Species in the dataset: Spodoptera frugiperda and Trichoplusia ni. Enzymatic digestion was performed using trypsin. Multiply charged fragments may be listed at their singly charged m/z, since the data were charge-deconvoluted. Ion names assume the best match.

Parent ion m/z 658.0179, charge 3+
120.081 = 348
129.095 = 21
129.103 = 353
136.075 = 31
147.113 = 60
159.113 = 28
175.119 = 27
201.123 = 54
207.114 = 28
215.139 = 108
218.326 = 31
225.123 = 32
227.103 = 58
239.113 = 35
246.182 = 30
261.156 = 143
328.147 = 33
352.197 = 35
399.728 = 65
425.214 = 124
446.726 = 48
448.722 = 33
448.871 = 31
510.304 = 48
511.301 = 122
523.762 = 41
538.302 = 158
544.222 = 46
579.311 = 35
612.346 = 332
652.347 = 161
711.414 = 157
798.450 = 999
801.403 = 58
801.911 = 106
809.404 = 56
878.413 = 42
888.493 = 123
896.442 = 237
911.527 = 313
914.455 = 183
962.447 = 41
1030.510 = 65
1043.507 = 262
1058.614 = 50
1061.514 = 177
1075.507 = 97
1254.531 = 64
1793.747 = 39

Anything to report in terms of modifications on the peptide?
No, none.

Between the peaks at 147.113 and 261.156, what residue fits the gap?
The separation is 114.043, consistent with asparagine (N) at residue mass 114.043.

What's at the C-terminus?
Lysine (K).

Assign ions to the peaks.
* 147.11 = y1
* 261.16 = y2
* 511.30 = y4
* 612.35 = y5
* 711.41 = y6
* 798.45 = y7
* 399.73 = y7 2+
* 911.53 = y8
* 1058.61 = y9
* 801.40 = y14 2+
* 914.46 = b8
* 1061.51 = b9
* 129.10 = y1-H2O
* 225.12 = b2-H2O
* 579.31 = b5-H2O
* 809.40 = b7-H2O
* 896.44 = b8-H2O
* 448.72 = b8-H2O 2+
* 1043.51 = b9-H2O
* 215.14 = a2
* 652.35 = precursor-NH3 3+
* 201.12 = IS internal
* 227.10 = PE internal
* 239.11 = TH internal
* 352.20 = THI internal
* 425.21 = SVTH internal
* 544.22 = PETES internal
* 120.08 = immonium F
* 801.91 = y14 2+ 13C

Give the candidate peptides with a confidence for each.
ELKPETESFISVTHINK
Estimated confidence: high
Other possibilities: none

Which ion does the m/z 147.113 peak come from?
m/z 147.113 is y1: the last residue (K), charge 1+.

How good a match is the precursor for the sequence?
From the calculated m/z, 658.0177, an error of +0.3 ppm follows.

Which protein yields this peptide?
Uncharacterized protein LOC113502786 isoform X1 (LOC113502786, A0A7E5WHV9, Trichoplusia ni), residues 764 to 780.